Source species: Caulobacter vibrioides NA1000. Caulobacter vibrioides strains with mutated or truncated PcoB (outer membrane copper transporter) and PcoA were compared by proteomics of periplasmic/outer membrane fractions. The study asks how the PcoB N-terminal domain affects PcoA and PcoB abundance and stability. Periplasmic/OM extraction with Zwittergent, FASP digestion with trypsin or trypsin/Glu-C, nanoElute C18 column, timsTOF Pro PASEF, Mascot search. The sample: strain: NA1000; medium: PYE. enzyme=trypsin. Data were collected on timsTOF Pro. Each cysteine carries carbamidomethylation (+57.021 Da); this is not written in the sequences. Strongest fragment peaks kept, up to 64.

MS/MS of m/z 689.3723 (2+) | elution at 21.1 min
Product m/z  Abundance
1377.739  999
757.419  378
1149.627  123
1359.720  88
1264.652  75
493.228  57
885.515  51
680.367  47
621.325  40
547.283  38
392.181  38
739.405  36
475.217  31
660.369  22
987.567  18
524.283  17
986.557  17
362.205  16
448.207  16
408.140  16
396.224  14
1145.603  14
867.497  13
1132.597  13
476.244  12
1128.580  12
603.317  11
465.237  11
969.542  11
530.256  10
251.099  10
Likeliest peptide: LDYTKPLANQSK 99%
Modified residues: none
Molecular formula: C61H100N16O20
Precursor mass error: +0.0 ppm
Bond coverage: 9 of 11
From protein: TonB-dependent receptor (CCNA_00858, A0A0H3C6P3)
Residues: 371-382
Taxon: Caulobacter vibrioides
Measured neutral mass: 1376.730 Da
Assigned peaks: 362.205 y3 | 476.244 y4 | 547.283 y5 | 660.369 y6 | 757.419 y7 | 885.515 y8 | 986.557 y9 | 1149.627 y10 | 1264.652 y11 | 392.181 b3 | 493.228 b4 | 621.325 b5 | 530.256 y5-NH3 | 739.405 y7-H2O | 867.497 y8-H2O | 969.542 y9-NH3 | 1132.597 y10-NH3 | 475.217 b4-H2O | 603.317 b5-H2O | 465.237 a4 | 680.367 precursor-H2O^2+ | 1377.739 precursor | 396.224 internal PLAN | 524.283 internal PLANQ | 987.567 y9 isotope